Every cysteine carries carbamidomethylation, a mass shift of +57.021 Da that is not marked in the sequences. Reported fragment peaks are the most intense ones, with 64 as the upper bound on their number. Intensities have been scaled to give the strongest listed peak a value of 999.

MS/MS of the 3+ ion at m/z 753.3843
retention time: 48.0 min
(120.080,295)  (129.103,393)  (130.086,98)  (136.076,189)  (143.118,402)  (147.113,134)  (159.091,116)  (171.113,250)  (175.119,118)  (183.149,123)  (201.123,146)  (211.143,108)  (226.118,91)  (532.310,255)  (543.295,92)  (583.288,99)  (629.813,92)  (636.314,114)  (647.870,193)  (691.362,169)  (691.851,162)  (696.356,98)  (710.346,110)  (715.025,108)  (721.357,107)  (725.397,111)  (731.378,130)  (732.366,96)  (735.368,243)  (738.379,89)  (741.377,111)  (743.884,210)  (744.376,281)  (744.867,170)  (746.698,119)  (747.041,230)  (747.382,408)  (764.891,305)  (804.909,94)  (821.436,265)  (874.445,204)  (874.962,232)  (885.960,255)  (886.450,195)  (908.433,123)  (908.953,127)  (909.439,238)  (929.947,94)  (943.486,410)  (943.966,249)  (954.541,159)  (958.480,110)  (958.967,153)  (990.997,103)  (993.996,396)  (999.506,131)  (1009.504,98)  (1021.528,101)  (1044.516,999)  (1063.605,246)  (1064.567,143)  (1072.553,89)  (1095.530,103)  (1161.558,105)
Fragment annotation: 1044.516 y17 2+, 943.486 y15 2+, 747.382 parent-H2O 3+, 143.118 a2, 993.996 y16 2+, 129.103 y1-H2O, 764.891 y12 2+, 120.080 imm F, 821.436 y13 2+, 885.960 y14 2+, 171.113 b2, 691.362 y11 2+, 147.113 y1, 159.091 imm W, 130.086 y1-NH3
Peptide candidates:
- AVTTDELFGFIHHATREWK: strong
Calculated monoisotopic mass: 2257.1280 Da
Mass error: +1.4 ppm
Share of listed intensity explained: 41%
Backbone bonds with an ion: 8 of 18
Neutral mass: 2257.131 Da
Order taken from the database: A1-V2, G9-W18

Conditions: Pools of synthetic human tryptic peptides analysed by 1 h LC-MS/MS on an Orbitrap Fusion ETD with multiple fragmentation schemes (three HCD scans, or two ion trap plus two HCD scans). Sample details: run type: standard. Tandem mass spectra were obtained by HCD. The sample consists of synthetic peptides.